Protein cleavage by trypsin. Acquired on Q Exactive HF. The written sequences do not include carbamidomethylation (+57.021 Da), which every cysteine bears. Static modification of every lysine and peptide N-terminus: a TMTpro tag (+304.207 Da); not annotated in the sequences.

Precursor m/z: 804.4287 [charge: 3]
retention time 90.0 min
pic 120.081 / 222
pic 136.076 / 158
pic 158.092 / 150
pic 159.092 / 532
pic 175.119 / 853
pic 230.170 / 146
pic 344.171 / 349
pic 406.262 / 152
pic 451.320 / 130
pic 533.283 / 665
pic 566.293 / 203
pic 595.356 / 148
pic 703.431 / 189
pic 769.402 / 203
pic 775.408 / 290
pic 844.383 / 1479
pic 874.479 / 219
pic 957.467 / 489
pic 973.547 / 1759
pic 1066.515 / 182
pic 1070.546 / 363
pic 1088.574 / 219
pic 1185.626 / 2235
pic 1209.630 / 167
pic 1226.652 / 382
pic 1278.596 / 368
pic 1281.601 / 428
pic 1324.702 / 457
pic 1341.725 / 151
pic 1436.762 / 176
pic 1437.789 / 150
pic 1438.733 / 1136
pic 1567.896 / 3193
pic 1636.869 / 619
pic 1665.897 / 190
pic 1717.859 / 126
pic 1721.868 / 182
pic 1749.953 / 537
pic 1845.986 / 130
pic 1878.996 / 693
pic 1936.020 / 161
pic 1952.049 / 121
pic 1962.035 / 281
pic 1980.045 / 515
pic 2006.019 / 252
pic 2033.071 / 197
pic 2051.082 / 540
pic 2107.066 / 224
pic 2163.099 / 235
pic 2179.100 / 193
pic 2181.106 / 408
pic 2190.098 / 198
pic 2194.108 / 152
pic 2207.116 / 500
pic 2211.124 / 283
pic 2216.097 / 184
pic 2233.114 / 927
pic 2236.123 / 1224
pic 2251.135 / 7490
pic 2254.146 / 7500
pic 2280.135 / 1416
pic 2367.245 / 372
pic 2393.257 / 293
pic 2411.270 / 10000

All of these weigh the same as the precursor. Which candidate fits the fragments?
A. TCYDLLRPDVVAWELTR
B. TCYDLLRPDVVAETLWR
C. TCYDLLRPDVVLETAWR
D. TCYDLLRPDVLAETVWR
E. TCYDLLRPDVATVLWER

C (TCYDLLRPDVVLETAWR).

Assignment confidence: 99%
Assigned peaks: 175.119 is y1; 533.283 is y4; 775.408 is y6; 874.479 is y7; 973.547 is y8; 1088.574 is y9; 1185.626 is y10; 1341.725 is y11; 1567.896 is y13; 1845.986 is y15; 2006.019 is y16; 406.262 is b1; 566.293 is b2; 844.383 is b4; 957.467 is b5; 1070.546 is b6; 1226.652 is b7; 1438.733 is b9; 769.402 is b10++; 1636.869 is b11; 1749.953 is b12; 1878.996 is b13; 1980.045 is b14; 2051.082 is b15; 158.092 is y1-NH3; 344.171 is y2-NH3; 1324.702 is y11-NH3; 1437.789 is y12-NH3; 1665.897 is y14-NH3; 1209.630 is b7-NH3; 1962.035 is b14-H2O; 2033.071 is b15-H2O; 1952.049 is a14; 2411.270 is precursor; 136.076 is immonium Y; 159.092 is immonium W